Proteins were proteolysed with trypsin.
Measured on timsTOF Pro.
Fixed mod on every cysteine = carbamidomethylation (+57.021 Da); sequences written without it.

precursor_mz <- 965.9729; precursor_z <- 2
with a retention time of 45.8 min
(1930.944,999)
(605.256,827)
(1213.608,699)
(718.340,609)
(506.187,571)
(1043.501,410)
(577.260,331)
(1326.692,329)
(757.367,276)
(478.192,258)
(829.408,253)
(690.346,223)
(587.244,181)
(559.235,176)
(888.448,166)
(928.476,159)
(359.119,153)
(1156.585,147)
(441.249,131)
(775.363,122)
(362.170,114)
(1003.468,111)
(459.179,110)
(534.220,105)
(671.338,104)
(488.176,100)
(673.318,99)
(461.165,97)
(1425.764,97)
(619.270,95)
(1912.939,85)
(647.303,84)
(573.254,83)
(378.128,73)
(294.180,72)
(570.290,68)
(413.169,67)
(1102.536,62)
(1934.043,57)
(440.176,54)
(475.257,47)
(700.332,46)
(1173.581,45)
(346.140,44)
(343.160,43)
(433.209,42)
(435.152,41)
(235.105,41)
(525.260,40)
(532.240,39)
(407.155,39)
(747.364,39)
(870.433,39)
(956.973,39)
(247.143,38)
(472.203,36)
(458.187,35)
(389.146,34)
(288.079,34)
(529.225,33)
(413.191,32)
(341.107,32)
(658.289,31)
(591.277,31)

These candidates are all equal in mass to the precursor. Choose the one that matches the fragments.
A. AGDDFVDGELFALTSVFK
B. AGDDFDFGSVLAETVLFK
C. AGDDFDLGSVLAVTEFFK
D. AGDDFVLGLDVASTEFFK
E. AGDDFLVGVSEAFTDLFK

D - AGDDFVLGLDVASTEFFK. Counting the matched b and y ions gives 6 for A, 4 for B, 7 for C, 20 for D and 9 for E.

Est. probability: 99%
Marked peaks:
int FV 247.14
y2 294.18
b4-H2O 341.11
b4 359.12
int DFV 362.17
int DDF 378.13
int GDDF 435.15
y3 441.25
int DFVL 475.26
a5 478.19
b5-H2O 488.18
b5 506.19
y4 570.29
a6 577.26
b6-H2O 587.24
b6 605.26
y5 671.34
a7 690.35
b7-H2O 700.33
b7 718.34
a8 747.36
b8 775.36
y7 829.41
b9-H2O 870.43
b9 888.45
y8 928.48
p-H2O^2 956.97
b10 1003.47
y9 1043.50
b11 1102.54
y10 1156.59
b12 1173.58
y11 1213.61
y12 1326.69
y13 1425.76
p 1930.94